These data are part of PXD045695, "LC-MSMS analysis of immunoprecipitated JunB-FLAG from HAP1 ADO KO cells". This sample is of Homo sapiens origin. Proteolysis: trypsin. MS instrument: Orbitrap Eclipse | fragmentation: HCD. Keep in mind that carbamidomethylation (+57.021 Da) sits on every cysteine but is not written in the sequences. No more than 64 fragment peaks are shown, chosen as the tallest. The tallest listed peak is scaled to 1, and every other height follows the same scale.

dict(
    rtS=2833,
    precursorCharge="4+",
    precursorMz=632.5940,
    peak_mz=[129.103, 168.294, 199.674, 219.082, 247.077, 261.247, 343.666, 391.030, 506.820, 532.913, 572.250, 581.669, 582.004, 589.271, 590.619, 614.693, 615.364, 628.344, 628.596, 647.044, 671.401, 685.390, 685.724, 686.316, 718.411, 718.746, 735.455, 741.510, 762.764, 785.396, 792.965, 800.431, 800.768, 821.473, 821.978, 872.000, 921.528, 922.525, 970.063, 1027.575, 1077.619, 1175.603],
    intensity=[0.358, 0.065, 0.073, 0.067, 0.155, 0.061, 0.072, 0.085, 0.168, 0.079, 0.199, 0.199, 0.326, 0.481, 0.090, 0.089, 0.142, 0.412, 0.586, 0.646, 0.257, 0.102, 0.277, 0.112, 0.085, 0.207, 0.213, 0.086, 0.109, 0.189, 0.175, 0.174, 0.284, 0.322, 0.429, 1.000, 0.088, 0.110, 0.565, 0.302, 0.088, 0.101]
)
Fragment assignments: 741.510 y6, 506.820 y8²⁺ +RD, 671.401 y11²⁺ +LTD, 735.455 y12²⁺ +K, 792.965 y13²⁺ +D, 821.473 y14²⁺ +G, 872.000 y15²⁺ +T, 581.669 y15³⁺, 921.528 y16²⁺ +V, 614.693 y16³⁺, 970.063 y17²⁺ +P, 647.044 y17³⁺, 1027.575 y18²⁺ +D, 685.390 y18³⁺, 718.411 y19³⁺ +V, 800.431 y21³⁺ +DM, 589.271 b5, 686.316 b6 +P, 343.666 b6²⁺, 785.396 b7 +V, 572.250 b5-NH3, 628.344 precursor-NH3⁴⁺, 219.082 int(DM-CO), 247.077 int(DM), 582.004 y15³⁺ isotope, 628.596 precursor-NH3⁴⁺ isotope, 718.746 y19³⁺ isotope, 800.768 y21³⁺ isotope, 821.978 y14²⁺ isotope
Shortlist:
1. KDMVDPVTGDKLTDRDIIVLQR (confident, 99%)
Calculated monoisotopic mass: 2526.3476 Da
Share of listed intensity explained: 83%
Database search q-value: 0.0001
Organism: Homo sapiens